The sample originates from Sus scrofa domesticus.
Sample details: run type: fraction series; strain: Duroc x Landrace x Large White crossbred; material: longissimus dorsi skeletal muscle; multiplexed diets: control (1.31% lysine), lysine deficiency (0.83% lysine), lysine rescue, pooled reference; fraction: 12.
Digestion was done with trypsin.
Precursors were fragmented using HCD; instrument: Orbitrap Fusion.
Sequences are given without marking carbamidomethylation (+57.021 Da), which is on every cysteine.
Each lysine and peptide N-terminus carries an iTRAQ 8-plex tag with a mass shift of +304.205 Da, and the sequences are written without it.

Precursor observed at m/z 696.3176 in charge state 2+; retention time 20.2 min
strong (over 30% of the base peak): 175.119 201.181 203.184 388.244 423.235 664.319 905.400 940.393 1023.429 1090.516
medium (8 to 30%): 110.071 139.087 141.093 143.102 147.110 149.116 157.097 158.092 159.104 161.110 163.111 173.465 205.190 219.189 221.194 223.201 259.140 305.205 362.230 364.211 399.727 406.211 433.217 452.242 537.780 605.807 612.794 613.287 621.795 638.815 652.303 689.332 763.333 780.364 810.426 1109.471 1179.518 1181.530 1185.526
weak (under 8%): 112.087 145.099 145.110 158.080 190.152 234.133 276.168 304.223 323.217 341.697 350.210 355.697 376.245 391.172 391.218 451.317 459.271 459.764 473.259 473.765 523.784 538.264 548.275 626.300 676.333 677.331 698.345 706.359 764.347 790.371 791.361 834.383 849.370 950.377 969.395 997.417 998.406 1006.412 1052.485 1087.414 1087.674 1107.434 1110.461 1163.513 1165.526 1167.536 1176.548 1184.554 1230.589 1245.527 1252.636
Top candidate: M[Oxidation]CQGGDFTR
Reliability: 0.99
Precursor mass error: -5.0 ppm | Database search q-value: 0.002 | Order taken from the database: none
What each peak is: 112.087 imm R-NH3, 158.092 y1-NH3, 175.119 y1, 259.140 y2-NH3, 276.168 y2, 406.211 y3-NH3, 423.235 y3, 452.242 b1, 538.264 y4, 652.303 y6, 664.319 precursor-CH4SO++, 763.333 y7-NH3, 780.364 y7, 940.393 y8, 969.395 b6